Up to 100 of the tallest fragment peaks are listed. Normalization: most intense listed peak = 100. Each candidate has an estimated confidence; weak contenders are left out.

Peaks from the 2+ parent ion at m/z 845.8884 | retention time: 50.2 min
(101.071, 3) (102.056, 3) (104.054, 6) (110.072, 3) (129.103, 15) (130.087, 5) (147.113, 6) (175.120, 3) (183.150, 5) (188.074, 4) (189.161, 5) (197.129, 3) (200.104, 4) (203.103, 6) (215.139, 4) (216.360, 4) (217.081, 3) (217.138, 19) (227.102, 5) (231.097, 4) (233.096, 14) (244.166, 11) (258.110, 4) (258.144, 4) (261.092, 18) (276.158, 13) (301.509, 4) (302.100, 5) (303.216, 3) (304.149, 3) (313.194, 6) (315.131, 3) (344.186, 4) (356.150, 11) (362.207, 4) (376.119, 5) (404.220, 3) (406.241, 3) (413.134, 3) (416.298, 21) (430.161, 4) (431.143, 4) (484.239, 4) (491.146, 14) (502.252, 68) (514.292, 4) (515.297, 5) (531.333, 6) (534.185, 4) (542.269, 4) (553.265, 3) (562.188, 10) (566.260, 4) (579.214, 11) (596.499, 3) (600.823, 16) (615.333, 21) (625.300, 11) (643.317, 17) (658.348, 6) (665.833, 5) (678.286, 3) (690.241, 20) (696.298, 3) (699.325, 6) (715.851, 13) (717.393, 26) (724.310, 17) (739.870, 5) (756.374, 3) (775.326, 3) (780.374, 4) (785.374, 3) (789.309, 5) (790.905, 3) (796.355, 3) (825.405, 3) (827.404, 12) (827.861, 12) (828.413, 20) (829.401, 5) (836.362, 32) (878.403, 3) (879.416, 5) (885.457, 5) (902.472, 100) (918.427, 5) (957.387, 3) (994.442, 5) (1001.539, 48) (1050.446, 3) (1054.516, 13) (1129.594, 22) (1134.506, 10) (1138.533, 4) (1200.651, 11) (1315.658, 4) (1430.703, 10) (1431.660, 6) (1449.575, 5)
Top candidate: MEDDAQVGQGEDLRK (99%)
PTMs: none
Chemical formula: C67H111N21O28S
Intensity explained: 50%
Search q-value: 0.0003
Neutral mass: 1689.762 Da
Order not shown by the fragments: G8-Q9, G10-E11
Marked peaks:
101.07: Imm-Q
102.06: Imm-E
104.05: Imm-M
129.10: y1-18
130.09: y1-17
147.11: y1
200.10: AQ internal
233.10: a2
261.09: b2
302.10: DDA internal
303.22: y2
315.13: DAQ internal
376.12: b3
416.30: y3
430.16: DDAQ internal
431.14: EDDA internal
491.15: b4
514.29: y4-17
531.33: y4
534.19: a5
562.19: b5
600.82: y11(2+)
658.35: y12(2+)
690.24: b6
715.85: y13(2+)
717.39: y6
780.37: y14(2+)
789.31: b7
828.41: y7-17
885.46: y8-17
902.47: y8
1001.54: y9
1129.59: y10
1200.65: y11
1315.66: y12
1430.70: y13

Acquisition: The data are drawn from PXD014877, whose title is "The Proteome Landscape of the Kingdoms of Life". enzyme=trypsin. Spectra were acquired by HCD fragmentation; the instrument was Q Exactive.